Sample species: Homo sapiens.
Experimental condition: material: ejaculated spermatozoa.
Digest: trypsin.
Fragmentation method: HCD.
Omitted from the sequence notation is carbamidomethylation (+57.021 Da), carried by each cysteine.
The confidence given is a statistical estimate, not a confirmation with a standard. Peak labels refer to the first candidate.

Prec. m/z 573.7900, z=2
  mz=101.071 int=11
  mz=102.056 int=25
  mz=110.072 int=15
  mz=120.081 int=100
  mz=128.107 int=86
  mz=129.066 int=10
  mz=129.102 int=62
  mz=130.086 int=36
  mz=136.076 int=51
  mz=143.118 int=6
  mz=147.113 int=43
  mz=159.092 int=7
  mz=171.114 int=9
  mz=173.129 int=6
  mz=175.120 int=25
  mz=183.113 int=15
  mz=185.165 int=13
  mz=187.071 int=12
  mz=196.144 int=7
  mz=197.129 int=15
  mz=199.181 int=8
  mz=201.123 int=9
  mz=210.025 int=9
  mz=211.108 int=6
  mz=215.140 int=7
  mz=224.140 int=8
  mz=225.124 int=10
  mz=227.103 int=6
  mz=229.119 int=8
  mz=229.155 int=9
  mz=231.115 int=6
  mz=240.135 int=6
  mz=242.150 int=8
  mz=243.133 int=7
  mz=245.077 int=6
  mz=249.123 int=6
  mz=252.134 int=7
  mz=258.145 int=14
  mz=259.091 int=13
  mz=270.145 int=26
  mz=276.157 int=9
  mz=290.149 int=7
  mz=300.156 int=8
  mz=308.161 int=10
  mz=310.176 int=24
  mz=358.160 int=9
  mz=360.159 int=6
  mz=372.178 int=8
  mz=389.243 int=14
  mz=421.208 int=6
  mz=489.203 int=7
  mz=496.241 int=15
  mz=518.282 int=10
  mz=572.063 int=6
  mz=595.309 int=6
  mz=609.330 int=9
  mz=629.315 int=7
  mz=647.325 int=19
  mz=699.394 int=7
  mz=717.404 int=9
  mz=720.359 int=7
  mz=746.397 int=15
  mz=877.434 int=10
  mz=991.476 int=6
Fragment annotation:
147.113 y(1)
276.157 y(2)
389.243 y(3)
518.282 y(4)
647.325 y(5)
746.397 y(6)
877.434 y(7)
991.476 y(8)
496.241 y(8)++
270.145 b(2)
129.102 y(1)-H2O
130.086 y(1)-NH3
258.145 y(2)-H2O
629.315 y(5)-H2O
252.134 b(2)-H2O
128.107 a(1)
242.150 a(2)
358.160 VEE internal
360.159 MVE internal
372.178 EEL internal
489.203 MVEE internal
102.056 imm E
Candidate: (ac)-INMVEELEK
Est. probability: 99%
Mods: acetylation on the N-terminus; Molecular formula: C49H83N11O18S; Precursor error: +1.4 ppm; Bond coverage: 8 of 8; Taxon: Homo sapiens; Residues the ladder does not order: none